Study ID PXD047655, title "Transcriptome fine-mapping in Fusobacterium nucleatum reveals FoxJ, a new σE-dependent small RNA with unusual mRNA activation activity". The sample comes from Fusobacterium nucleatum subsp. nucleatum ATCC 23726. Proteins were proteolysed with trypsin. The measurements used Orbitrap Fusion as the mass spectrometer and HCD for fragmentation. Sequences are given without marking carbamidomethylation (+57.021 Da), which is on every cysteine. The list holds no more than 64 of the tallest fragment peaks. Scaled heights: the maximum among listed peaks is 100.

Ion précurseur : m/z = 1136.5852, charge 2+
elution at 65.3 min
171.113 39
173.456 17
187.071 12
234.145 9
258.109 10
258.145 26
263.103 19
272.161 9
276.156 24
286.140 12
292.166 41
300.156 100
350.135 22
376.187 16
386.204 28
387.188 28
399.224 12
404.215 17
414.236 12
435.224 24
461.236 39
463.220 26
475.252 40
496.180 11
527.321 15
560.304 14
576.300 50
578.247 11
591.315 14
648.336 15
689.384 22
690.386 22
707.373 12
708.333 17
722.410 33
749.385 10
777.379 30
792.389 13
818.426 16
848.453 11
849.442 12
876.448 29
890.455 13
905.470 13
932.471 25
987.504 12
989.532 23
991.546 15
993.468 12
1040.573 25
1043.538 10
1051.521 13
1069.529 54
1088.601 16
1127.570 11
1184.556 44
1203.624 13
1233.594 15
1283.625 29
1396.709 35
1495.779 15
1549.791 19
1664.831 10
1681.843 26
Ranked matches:
- LGEYKGEVLVDHNELTAQEK: 90%
Calculated monoisotopic mass: 2271.1383 Da; Precursor error: +7.7 ppm; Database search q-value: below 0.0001; Protein: AbgT transporter family (ydaH, D5RD76); Precursor neutral mass: 2271.156 Da; Residues the ladder does not order: L1-G2, E19-K20
Explained peaks: 171.113 [b2] | 187.071 [internal GE] | 258.109 [internal QE] | 258.145 [y2-H2O] | 272.161 [a3] | 276.156 [y2] | 286.140 [internal GEV] | 292.166 [internal YK] | 300.156 [b3] | 350.135 [internal GEY] | 386.204 [y3-H2O] | 387.188 [y3-NH3] | 399.224 [internal GEVL] | 404.215 [y3] | 414.236 [internal KGEV] | 435.224 [a4] | 463.220 [b4] | 475.252 [y4] | 496.180 [internal DHNE] | 576.300 [y5] | 591.315 [b5] | 648.336 [b6] | 689.384 [y6] | 749.385 [a7] | 777.379 [b7] | 792.389 [b14^2+] | 818.426 [y7] | 848.453 [a8] | 876.448 [b8] | 890.455 [b16-H2O^2+] | 905.470 [y16^2+] | 932.471 [y8] | 989.532 [b9] | 1051.521 [y18^2+] | 1069.529 [y9] | 1088.601 [b10] | 1127.570 [p-H2O^2+] | 1184.556 [y10] | 1203.624 [b11] | 1283.625 [y11] | 1396.709 [y12] | 1495.779 [y13] | 1681.843 [y15]